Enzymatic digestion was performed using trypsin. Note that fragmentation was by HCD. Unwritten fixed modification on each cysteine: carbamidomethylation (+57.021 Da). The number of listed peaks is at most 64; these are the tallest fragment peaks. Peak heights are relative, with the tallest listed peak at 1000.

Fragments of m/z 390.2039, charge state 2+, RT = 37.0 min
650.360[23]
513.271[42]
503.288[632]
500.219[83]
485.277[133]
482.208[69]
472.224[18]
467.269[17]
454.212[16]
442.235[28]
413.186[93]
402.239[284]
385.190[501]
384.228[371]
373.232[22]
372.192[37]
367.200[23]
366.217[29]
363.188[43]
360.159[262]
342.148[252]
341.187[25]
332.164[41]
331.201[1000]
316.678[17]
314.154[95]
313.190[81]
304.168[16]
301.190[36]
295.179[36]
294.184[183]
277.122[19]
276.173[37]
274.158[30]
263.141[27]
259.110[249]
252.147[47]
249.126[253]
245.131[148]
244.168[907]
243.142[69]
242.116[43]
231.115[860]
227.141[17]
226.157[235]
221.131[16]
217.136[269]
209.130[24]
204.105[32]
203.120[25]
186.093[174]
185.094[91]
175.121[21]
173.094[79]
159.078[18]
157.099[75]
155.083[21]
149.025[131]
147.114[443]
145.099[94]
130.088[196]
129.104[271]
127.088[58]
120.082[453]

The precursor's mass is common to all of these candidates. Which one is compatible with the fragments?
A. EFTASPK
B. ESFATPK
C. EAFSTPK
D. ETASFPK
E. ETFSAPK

A. The b and y ion matches total 8 for A, 3 for B, 3 for C, 3 for D and 4 for E.

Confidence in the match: 0.99
Fragment ions:
* 147.114 = y1
* 244.168 = y2
* 331.201 = y3
* 402.239 = y4
* 503.288 = y5
* 252.147 = y5^2
* 650.360 = y6
* 277.122 = b2
* 129.104 = y1-H2O
* 130.088 = y1-NH3
* 226.157 = y2-H2O
* 227.141 = y2-NH3
* 313.190 = y3-H2O
* 384.228 = y4-H2O
* 485.277 = y5-H2O
* 243.142 = y5-H2O^2
* 316.678 = y6-H2O^2
* 259.110 = b2-H2O
* 360.159 = b3-H2O
* 249.126 = a2
* 145.099 = internal-TA-CO
* 155.083 = internal-TA-H2O
* 157.099 = internal-SP-CO
* 159.078 = internal-AS
* 173.094 = internal-TA
* 185.094 = internal-SP
* 120.082 = imm F